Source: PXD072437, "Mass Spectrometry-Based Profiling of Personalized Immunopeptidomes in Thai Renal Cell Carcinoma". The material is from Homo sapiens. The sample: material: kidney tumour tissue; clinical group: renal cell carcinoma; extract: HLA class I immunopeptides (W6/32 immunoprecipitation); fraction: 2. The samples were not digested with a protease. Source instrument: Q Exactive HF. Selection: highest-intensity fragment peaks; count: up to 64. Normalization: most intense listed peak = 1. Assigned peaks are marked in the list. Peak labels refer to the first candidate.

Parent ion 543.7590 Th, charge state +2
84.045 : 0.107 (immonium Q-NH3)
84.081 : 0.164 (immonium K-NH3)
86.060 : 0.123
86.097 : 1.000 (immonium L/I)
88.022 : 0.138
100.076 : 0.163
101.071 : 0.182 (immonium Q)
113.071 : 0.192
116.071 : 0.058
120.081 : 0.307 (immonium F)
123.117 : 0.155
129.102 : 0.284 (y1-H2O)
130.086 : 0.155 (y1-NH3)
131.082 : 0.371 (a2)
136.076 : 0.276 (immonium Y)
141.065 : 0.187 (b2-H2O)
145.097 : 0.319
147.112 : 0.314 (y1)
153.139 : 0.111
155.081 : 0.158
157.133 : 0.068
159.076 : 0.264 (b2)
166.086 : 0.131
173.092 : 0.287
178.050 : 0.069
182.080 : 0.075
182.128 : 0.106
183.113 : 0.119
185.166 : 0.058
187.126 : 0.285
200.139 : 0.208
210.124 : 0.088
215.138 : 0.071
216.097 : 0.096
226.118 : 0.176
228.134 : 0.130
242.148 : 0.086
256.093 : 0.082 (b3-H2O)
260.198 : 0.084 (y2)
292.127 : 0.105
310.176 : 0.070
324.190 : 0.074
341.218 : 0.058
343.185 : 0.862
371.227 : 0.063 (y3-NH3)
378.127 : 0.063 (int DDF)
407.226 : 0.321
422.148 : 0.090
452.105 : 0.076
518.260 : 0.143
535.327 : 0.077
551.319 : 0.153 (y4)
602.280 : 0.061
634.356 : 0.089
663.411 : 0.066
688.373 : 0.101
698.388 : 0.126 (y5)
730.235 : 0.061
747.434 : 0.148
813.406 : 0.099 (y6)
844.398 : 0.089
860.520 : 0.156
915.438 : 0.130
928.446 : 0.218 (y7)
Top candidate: GTDDFYQLK (prob. 0.99)
Mass error: +0.5 ppm
Matched intensity: 42%
Bond coverage: 6 of 8
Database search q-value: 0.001
From protein: Serine/threonine-protein kinase 40 (STK40, Q8N2I9)
Position in protein: 58-66
Organism: Homo sapiens
Observed mass: 1085.503 Da